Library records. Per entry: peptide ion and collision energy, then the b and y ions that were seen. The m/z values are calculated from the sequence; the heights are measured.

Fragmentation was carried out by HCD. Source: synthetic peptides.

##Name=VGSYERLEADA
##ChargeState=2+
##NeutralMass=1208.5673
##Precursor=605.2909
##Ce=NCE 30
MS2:
- 157.10,"51" b2
- 205.08,"54" y2
- 244.13,"25" b3
- 276.12,"21" y3
- 467.74,"13" b8(2+)
- 560.77,"16" b10(2+)
- 674.35,"17" y6
- 803.39,"29" y7
- 805.42,"15" b7
- 934.46,"38" b8
- 966.45,"35" y8
- 1005.50,"37" b9
- 1053.48,"50" y9
- 1110.51,"100" y10
- 1120.53,"16" b10

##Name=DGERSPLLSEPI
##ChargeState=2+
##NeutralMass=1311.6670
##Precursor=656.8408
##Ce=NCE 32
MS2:
- 132.10,"3" y1
- 229.15,"100" y2
- 378.19,"1" b7(2+)
- 434.73,"2" b8(2+)
- 458.20,"2" b4
- 478.25,"1" b9(2+)
- 545.23,"2" b5
- 755.37,"7" b7
- 868.45,"9" b8
- 955.48,"5" b9
- 1084.53,"40" b10

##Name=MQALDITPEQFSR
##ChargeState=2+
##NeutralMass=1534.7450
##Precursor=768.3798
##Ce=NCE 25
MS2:
- 175.12,"2" y1
- 260.11,"59" b2
- 262.15,"4" y2
- 331.14,"66" b3
- 409.22,"5" y3
- 444.23,"17" b4
- 537.28,"6" y4
- 559.25,"27" b5
- 666.32,"2" y5
- 672.34,"16" b6
- 702.86,"4" y12(2+)
- 763.37,"100" y6
- 773.39,"13" b7
- 864.42,"98" y7
- 977.51,"44" y8
- 999.48,"1" b9
- 1092.53,"73" y9
- 1205.62,"40" y10
- 1276.65,"66" y11

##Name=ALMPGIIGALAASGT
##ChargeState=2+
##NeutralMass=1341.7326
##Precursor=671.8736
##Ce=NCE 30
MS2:
- 120.07,"29" y1
- 177.09,"20" y2
- 185.13,"100" b2
- 264.12,"12" y3
- 316.17,"15" b3
- 335.16,"8" y4
- 406.19,"9" y5
- 470.24,"7" b5
- 519.28,"8" y6
- 583.33,"23" b6
- 647.34,"3" y8
- 696.41,"6" b7
- 753.43,"9" b8
- 760.42,"13" y9
- 824.47,"21" b9
- 937.55,"8" b10
- 1008.59,"4" b11
- 1027.58,"18" y12

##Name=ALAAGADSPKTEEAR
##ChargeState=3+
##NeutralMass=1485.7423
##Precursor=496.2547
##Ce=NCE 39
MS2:
- 175.12,"24" y1
- 185.13,"71" b2
- 246.16,"60" y2
- 256.17,"17" b3
- 327.20,"2" b4
- 367.20,"11" y6(2+)
- 375.20,"15" y3
- 415.72,"34" y7(2+)
- 459.24,"25" y8(2+)
- 504.24,"16" y4
- 516.75,"9" y9(2+)
- 552.27,"8" y10(2+)
- 580.78,"38" y11(2+)
- 605.29,"57" y5
- 616.30,"29" y12(2+)
- 621.30,"2" b13(2+)
- 651.82,"15" y13(2+)
- 657.32,"2" b8
- 733.38,"28" y6
- 830.44,"100" y7
- 917.47,"43" y8
- 1032.50,"27" y9
- 1103.53,"5" y10
- 1160.55,"14" y11
- 1231.59,"2" y12

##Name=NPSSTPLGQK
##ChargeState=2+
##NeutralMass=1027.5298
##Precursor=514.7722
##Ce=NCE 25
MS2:
- 147.11,"5" y1
- 212.10,"26" b2
- 271.67,"3" y5(2+)
- 275.17,"1" y2
- 299.14,"5" b3
- 322.19,"1" y6(2+)
- 332.19,"11" y3
- 386.17,"2" b4
- 409.22,"3" y8(2+)
- 445.28,"2" y4
- 457.75,"100" y9(2+)
- 487.21,"2" b5
- 542.33,"49" y5
- 643.38,"13" y6
- 730.41,"22" y7
- 817.44,"23" y8
- 914.49,"1" y9

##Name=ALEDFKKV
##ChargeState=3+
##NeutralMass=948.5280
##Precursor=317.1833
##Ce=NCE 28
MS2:
- 118.09,"32" y1
- 185.13,"41" b2
- 246.18,"100" y2
- 261.18,"73" y4(2+)
- 318.69,"23" y5(2+)
- 374.28,"54" y3
- 383.21,"22" y6(2+)
- 439.75,"29" y7(2+)
- 521.34,"41" y4
- 636.37,"82" y5
- 765.41,"58" y6